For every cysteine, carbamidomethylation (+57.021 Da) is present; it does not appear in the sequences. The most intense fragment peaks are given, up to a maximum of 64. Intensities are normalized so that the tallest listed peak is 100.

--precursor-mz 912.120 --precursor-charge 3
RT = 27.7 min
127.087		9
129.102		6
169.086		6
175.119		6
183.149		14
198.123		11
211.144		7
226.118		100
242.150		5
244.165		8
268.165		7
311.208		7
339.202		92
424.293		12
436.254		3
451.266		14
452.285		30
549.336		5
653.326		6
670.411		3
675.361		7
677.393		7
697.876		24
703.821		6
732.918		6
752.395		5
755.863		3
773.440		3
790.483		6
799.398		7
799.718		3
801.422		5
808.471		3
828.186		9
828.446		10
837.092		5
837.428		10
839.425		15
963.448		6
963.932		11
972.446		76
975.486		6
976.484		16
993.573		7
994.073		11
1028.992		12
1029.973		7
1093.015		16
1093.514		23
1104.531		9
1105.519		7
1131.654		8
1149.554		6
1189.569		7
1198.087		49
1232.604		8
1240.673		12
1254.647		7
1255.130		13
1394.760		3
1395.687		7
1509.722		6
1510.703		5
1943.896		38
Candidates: {"PQLPIGAIPSSYNYQQHSVSDYLR at M+1": 0.90}
Mods: none
Molecular formula: C123H185N33O38
Calculated monoisotopic mass: 2732.3558 Da
Intensity explained: 73%
Protein match: AT-rich interactive domain-containing protein 2 (ARID2, Q68CP9)
Observed mass: 2733.338 Da (M+1 peak)
What each peak is: 175.119 y1 | 183.149 internal-LP-28 | 198.123 a2 | 211.144 internal-LP | 226.118 b2 | 242.150 internal-QL | 268.165 internal-PIG | 311.208 a3 | 339.202 b3 | 436.254 b4 | 451.266 y3 | 452.285 internal-QLPI | 549.336 b5 | 653.326 y5 | 677.393 b7 | 752.395 y6 | 790.483 b8 | 839.425 y7 | 963.448 y16-18^2 | 963.932 y16-17^2 | 972.446 y16^2 | 976.484 y8 | 1028.992 y17^2 | 1093.015 y19^2 | 1093.514 y19^2+i | 1104.531 y9 | 1149.554 y20^2 | 1189.569 y21-17^2 | 1198.087 y21^2 | 1232.604 y10 | 1254.647 y22^2 | 1509.722 y12 | 1943.896 y16

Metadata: In terms of species, the sample is from Homo sapiens. Conditions of this sample: run type: fraction series; strain: HEK293; material: cells; fraction: 16. Proteins were proteolysed with trypsin. Fragmentation was done with HCD.